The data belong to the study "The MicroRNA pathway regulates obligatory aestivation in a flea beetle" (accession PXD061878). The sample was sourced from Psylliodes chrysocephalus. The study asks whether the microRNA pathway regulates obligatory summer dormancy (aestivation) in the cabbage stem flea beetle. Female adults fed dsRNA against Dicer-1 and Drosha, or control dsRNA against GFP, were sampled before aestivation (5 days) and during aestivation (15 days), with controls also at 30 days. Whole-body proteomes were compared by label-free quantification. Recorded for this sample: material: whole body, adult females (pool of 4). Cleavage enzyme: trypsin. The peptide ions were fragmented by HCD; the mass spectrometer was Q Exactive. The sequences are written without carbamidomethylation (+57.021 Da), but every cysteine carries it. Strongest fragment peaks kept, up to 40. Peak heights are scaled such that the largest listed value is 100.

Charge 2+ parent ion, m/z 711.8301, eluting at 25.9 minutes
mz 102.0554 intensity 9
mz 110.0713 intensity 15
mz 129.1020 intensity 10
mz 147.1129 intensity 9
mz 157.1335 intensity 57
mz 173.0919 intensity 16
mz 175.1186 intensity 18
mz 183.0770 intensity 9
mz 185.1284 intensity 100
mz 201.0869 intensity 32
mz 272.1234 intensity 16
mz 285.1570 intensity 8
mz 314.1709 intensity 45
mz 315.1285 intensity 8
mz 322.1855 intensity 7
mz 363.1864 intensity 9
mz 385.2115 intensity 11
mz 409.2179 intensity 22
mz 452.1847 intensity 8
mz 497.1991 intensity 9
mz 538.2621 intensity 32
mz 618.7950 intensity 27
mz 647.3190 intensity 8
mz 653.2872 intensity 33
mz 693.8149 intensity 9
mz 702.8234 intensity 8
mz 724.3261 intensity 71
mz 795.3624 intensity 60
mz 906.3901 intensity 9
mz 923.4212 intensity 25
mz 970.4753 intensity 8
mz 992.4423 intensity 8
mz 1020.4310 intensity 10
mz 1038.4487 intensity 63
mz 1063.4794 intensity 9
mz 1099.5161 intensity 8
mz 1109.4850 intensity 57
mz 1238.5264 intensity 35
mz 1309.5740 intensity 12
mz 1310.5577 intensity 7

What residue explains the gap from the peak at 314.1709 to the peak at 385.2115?
A residue mass of 71.0371, that of alanine (A), matches the observed gap of 71.0406.

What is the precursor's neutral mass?
It is 1421.646 Da, since (m/z − 1.00728) × 2 gives that value.

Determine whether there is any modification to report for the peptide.
Yes, the peptide carries formylation on S5.

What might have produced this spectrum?
LAEAS[Formyl]QAADESFR (fairly confident, 90%)

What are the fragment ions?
{"102.0554": "immonium E", "157.1335": "a2", "173.0919": "int(AE-CO)", "175.1186": "y1", "183.0770": "int(AE-H2O)", "185.1284": "b2", "201.0869": "int(AE)", "272.1234": "int(AEA)", "314.1709": "b3", "315.1285": "int(AS[Formyl]Q)", "322.1855": "y2", "385.2115": "b4", "409.2179": "y3", "538.2621": "y4", "653.2872": "y5", "702.8234": "p-H2O^2", "724.3261": "y6", "795.3624": "y7", "906.3901": "y8-NH3", "923.4212": "y8", "1020.4310": "y9-H2O", "1038.4487": "y9", "1109.4850": "y10", "1238.5264": "y11", "1309.5740": "y12"}

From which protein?
Tropomyosin (PSYICH_LOCUS13360, A0A9P0GJV2), residues 113 to 125.

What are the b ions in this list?
b2, b3 and b4.

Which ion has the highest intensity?
m/z 185.1284 is identified as b2, representing the first 2 residues (LA), charge 1+.

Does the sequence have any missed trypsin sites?
No missed sites.